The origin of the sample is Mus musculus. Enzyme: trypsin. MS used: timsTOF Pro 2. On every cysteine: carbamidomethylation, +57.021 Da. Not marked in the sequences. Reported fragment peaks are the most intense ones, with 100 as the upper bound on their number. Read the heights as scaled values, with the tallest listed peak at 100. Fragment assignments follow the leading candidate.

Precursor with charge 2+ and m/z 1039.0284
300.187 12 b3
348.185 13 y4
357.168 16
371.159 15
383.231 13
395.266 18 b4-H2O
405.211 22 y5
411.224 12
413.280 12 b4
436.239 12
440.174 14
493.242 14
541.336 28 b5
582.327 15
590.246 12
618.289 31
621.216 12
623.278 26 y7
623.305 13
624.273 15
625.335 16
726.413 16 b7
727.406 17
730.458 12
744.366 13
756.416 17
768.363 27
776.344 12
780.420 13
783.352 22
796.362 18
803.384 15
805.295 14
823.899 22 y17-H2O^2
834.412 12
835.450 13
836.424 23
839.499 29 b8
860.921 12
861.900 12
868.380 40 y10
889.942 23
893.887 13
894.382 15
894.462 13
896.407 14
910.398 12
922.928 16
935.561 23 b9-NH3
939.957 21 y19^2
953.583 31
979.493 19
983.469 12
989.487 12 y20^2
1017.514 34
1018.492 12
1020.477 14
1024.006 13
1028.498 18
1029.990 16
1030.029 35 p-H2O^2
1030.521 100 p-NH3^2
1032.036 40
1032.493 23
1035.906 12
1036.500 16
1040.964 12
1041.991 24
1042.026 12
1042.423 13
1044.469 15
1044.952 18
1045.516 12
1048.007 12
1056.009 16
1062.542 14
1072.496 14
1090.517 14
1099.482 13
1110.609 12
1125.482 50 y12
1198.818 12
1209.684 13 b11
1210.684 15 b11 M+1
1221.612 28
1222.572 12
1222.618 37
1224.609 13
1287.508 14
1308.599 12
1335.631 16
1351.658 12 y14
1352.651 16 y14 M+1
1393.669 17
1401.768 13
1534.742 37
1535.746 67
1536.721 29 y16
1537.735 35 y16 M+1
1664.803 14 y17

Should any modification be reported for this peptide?
The answer is no.

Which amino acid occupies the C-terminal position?
K (lysine).

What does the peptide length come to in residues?
A total of 21 residues.

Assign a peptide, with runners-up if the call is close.
VVTLQGQIIEQSGTMSGGGSK
Confidence: 0.99
Close rivals: nothing close

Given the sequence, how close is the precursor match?
The calculated m/z comes out at 1039.0333, for an error of -4.8 ppm.

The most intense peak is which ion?
Peak m/z 1030.521 -> p-NH3^2: the whole peptide after loss of ammonia.

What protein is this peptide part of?
Structural maintenance of chromosomes protein 4 (Smc4, Q8CG47), residues 735 to 755.